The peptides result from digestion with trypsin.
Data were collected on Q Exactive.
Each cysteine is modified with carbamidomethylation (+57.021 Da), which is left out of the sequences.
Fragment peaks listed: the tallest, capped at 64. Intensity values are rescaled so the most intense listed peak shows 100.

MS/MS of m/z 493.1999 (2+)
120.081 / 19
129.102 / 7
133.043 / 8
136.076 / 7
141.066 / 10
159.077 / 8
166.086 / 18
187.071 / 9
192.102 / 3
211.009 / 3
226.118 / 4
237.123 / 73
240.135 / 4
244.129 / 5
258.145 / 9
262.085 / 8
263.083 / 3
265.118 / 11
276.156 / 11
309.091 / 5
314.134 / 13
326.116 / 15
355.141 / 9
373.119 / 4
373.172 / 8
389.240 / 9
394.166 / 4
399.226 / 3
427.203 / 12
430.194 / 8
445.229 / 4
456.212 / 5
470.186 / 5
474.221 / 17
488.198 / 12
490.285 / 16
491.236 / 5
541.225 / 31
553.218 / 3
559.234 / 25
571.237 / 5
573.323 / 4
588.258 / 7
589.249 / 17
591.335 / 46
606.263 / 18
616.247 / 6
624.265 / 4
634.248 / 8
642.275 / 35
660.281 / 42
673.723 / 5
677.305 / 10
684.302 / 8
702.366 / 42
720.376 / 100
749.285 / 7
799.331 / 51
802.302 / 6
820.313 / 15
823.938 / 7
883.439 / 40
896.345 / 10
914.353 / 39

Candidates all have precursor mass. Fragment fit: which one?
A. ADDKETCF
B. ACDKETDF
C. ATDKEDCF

A, that is, ADDKETCF.

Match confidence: 0.99
Fragment ions:
166.086 → y1
326.116 → y2
684.302 → y5
799.331 → y6
914.353 → y7
187.071 → b2
430.194 → b4
559.234 → b5
660.281 → b6
820.313 → b7
896.345 → y7-H2O
541.225 → b5-H2O
642.275 → b6-H2O
802.302 → b7-H2O
159.077 → a2
373.172 → internal-DKE
474.221 → internal-DKET
488.198 → internal-DDKE
120.081 → immonium F
133.043 → immonium C(cam)